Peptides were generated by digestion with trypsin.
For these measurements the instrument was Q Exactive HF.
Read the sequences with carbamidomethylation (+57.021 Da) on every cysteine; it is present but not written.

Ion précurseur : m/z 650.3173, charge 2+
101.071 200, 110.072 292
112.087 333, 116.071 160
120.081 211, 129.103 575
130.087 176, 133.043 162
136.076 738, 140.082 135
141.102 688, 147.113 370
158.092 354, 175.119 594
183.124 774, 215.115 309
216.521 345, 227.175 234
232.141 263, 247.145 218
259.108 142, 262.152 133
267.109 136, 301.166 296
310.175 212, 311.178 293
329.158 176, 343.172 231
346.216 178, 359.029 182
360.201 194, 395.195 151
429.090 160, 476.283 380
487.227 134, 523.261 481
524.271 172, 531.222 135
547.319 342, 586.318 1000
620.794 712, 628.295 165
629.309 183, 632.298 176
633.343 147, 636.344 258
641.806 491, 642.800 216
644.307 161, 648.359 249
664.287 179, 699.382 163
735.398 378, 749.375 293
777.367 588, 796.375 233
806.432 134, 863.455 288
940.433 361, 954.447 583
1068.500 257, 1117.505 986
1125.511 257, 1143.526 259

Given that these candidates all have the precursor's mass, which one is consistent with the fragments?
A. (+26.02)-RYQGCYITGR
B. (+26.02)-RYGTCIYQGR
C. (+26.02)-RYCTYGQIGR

Option B: (+26.02)-RYGTCIYQGR.

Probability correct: 0.90
Annotation: y9 at 1117.505, b1 at 183.124, immonium Y at 136.076, y1 at 175.119, b6 at 777.367, y8 at 954.447, parent-NH3^2 at 641.806, y4 at 523.261, b7 at 940.433, y1-NH3 at 158.092, immonium R-NH3 at 112.087, y2-NH3 at 215.115, a6 at 749.375, y2 at 232.141, y5 at 636.344, b8 at 1068.500, b9 at 1125.511, y6 at 796.375, y3-NH3 at 343.172, immonium Q at 101.071, y3 at 360.201, b5 at 664.287, b2-NH3 at 329.158, immonium C(cam) at 133.043, b4-NH3 at 487.227